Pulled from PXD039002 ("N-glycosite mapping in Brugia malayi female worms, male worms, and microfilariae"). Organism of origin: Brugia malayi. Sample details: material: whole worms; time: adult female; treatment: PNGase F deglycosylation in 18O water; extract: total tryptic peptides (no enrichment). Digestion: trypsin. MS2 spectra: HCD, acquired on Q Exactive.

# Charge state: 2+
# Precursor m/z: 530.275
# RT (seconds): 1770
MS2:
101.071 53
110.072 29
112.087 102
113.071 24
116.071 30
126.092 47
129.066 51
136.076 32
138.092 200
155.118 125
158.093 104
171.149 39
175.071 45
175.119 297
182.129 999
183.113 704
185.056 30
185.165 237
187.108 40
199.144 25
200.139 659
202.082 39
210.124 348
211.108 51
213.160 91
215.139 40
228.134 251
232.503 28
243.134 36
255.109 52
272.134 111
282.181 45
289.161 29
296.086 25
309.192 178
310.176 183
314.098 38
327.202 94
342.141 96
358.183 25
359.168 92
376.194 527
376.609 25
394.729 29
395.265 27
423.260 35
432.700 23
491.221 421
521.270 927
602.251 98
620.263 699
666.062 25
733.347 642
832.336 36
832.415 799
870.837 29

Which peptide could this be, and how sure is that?
QVVIEDSNR, 0.99

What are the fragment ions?
- y1, 175.119
- y2, 289.161
- y3, 376.194
- y4, 491.221
- y5, 620.263
- y6, 733.347
- y7, 832.415
- b2, 228.134
- b3, 327.202
- y1-NH3, 158.093
- y2-NH3, 272.134
- y3-H2O, 358.183
- y3-NH3, 359.168
- y5-H2O, 602.251
- b2-H2O, 210.124
- b2-NH3, 211.108
- b3-H2O, 309.192
- b3-NH3, 310.176
- b4-NH3, 423.260
- a1, 101.071
- a2, 200.139
- parent-H2O++, 521.270
- int(VV-CO), 171.149
- int(VI-CO), 185.165
- int(VV), 199.144
- int(SN), 202.082
- int(VI), 213.160
- int(IE-CO), 215.139
- int(IE), 243.134
- immonium R-NH3, 112.087